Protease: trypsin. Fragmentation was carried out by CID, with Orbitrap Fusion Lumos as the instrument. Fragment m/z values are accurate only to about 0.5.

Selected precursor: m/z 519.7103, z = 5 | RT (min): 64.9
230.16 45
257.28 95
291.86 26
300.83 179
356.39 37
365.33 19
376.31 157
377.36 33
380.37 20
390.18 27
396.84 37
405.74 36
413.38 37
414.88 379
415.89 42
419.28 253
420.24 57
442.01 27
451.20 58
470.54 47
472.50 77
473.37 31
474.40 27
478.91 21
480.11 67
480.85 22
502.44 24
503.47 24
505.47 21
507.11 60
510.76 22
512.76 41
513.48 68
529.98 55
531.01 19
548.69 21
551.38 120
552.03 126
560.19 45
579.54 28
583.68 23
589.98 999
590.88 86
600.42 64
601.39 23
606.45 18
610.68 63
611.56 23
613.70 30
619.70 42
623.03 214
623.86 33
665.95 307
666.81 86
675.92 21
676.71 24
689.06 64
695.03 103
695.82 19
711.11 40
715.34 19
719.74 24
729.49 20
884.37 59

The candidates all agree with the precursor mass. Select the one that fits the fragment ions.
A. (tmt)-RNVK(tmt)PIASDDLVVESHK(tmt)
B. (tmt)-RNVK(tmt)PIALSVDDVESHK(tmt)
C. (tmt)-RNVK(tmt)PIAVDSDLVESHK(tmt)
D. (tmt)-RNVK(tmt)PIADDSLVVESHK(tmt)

Chosen: B ((tmt)-RNVK(tmt)PIALSVDDVESHK(tmt)). Compare the matched b and y ions: 20 for A, 28 for B, 20 for C and 20 for D.

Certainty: 99%
Fragment ions:
257.28 y2^2
376.31 y1
377.36 y1 isotope
414.88 y5^2
513.48 y2
551.38 b11^3
579.54 y8^2
589.98 b12^3
600.42 y3
601.39 y3 isotope
623.03 y9^2 or b13^3
665.95 b14^3
695.03 b15^3
729.49 y4